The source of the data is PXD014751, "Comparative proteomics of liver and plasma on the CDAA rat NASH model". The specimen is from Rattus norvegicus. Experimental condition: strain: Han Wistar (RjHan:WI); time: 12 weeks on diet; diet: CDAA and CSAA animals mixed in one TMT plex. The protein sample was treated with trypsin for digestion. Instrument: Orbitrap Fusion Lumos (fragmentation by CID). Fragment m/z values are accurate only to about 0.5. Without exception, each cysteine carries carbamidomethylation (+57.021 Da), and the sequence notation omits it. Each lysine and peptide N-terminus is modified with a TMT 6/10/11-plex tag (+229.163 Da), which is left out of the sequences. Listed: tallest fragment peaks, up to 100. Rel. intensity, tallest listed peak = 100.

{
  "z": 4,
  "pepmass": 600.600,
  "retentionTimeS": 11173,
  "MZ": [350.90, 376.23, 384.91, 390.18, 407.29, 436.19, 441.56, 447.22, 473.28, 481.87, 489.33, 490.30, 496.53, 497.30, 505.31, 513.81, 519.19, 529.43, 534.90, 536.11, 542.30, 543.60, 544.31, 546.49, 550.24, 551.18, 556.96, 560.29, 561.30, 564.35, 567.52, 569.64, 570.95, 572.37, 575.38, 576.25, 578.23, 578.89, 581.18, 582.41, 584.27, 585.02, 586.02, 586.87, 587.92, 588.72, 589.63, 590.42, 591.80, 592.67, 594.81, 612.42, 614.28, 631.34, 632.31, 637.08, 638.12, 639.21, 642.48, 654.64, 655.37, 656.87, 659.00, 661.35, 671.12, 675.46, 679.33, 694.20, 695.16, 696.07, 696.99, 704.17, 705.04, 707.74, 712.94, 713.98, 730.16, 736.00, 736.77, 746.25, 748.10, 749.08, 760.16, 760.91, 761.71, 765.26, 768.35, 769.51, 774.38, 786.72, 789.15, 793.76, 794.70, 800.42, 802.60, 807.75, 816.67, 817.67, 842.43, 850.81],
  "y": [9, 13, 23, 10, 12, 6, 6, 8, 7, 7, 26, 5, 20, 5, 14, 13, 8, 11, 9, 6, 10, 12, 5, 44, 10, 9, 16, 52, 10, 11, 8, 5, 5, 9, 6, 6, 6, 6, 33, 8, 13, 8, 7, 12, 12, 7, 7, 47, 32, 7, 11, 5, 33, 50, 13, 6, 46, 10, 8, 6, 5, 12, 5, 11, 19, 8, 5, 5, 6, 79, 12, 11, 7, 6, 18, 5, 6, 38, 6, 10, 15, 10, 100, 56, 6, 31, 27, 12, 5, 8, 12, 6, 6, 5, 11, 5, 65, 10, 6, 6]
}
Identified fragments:
390.18	y4
489.33	y5 +V
560.29	y6 +A
631.34	y7 +A
768.35	y8 +H
505.31	y10^2+ +QL
350.90	b2^2+ +KL
407.29	b3^2+ +L
546.49	b5^2+ +YD
696.07	b8^2+ +LAD
760.16	b9^2+ +Q
816.67	b10^2+ +L
542.30	y6-H2O
614.28	b12^3+ or y7-NH3
490.30	y5 13C
561.30	y6 13C
632.31	y7 13C
769.51	y8 13C
Possible identities: {"KLLYDLADQLHAAVGASR": 0.99}
Chemical formula: C102[13C]8H181N27[15N]2O30
Theoretical neutral mass: 2398.3738 Da
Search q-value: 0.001
Precursor neutral mass: 2398.371 Da
Order not fixed by the main ion series: K1-L2, Y4-D5, L6-D8, G15-R18